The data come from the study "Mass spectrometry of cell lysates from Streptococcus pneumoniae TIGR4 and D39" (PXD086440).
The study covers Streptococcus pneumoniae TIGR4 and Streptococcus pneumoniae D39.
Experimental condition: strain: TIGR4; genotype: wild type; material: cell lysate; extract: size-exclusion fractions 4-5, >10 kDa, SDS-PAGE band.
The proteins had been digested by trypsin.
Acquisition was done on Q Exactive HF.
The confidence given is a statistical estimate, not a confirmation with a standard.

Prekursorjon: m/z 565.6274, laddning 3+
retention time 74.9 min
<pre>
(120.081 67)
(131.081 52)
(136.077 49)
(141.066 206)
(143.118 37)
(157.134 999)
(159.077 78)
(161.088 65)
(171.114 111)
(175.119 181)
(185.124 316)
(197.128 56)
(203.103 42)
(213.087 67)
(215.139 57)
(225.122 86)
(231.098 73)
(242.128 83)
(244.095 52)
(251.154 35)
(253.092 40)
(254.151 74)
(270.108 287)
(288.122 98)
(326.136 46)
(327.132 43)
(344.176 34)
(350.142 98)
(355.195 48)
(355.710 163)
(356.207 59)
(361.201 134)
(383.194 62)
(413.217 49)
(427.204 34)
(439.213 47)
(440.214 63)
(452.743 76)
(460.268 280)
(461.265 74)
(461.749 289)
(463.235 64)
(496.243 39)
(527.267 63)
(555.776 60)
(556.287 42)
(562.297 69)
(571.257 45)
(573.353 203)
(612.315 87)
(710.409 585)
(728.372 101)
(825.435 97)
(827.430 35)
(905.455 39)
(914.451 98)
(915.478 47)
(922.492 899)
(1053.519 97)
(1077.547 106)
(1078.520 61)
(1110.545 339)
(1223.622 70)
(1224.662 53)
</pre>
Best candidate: ALGTELGMPDHIVWR (99%)
Modifications: none; Molecular formula: C76H119N21O21S; Theoretical neutral mass: 1693.8610 Da; Precursor error: -0.4 ppm; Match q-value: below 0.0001; Species: Streptococcus pneumoniae; Precursor neutral mass: 1693.860 Da; Residues the ladder does not order: A1-E5
Fragment matches: 131.081 (internal GT-CO), 141.066 (internal GT-H2O), 143.118 (internal LG-CO), 157.134 (a2+), 159.077 (internal GT), 171.114 (internal LG), 175.119 (y1+), 203.103 (internal TE-CO), 213.087 (internal PD), 231.098 (internal TE), 253.092 (internal DH), 344.176 (y2-NH3+), 355.710 (y5++), 361.201 (y2+), 413.217 (y6++), 452.743 (y7-H2O++), 460.268 (y3+), 461.749 (y7++), 527.267 (y8++), 555.776 (y9++), 562.297 (internal PDHIV), 573.353 (y4+), 612.315 (y10++), 710.409 (y5+), 825.435 (y6+), 905.455 (y7-NH3+), 922.492 (y7+), 1053.519 (y8+), 1110.545 (y9+), 1223.622 (y10+)